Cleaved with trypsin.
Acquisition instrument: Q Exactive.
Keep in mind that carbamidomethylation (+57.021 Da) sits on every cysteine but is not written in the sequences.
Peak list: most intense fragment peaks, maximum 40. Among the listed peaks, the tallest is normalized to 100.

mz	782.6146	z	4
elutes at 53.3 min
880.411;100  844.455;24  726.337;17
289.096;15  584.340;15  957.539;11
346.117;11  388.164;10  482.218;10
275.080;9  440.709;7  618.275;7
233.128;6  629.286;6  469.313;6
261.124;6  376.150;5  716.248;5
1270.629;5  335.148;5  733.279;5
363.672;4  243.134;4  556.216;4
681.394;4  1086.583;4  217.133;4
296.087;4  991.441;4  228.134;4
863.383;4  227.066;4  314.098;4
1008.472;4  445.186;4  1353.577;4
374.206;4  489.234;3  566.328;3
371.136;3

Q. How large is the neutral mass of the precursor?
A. In daltons, 3126.429, from (m/z − 1.00728) × 4.

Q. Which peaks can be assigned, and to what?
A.
335.148	y2+ +CR
482.218	y3+ +F
629.286	y4+ +F
726.337	y5+ +P
363.672	y5++
880.411	y7+ +PG
440.709	y7++
1008.472	y8+ +Q
1353.577	y11+ +CNA
469.313	b4+
584.340	b5+ +D
681.394	b6+ +P
844.455	b7+ +Y
957.539	b8+ +L
1086.583	b9+ +E
863.383	y7-NH3+
991.441	y8-NH3+
566.328	b5-H2O+
1270.629	b11-H2O+
228.134	internal VQ
233.128	internal PY-CO
243.134	internal LE
261.124	internal PY
275.080	internal CN
289.096	internal CQ
346.117	internal CNA
374.206	internal PYL
376.150	internal DPY
388.164	internal VCQ
445.186	internal VCNA
489.234	internal IDPY
618.275	internal PYLED

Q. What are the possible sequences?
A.
#1 KVQIDPYLEDSVCQVCNAQPGPFFCR, 99%

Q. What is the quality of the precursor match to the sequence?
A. Compared with the calculated m/z (782.6163), the error amounts to -2.2 ppm.

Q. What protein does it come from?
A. Cytoplasmic polyadenylation element-binding protein 1-A (cpeb1-a, Q91572), residues 505 to 530 (not unique: other genes encoding it, 3).

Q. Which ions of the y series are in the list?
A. y2, y3, y4, y5, y7, y8 and y11.

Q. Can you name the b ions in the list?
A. b4, b5, b6, b7, b8 and b9.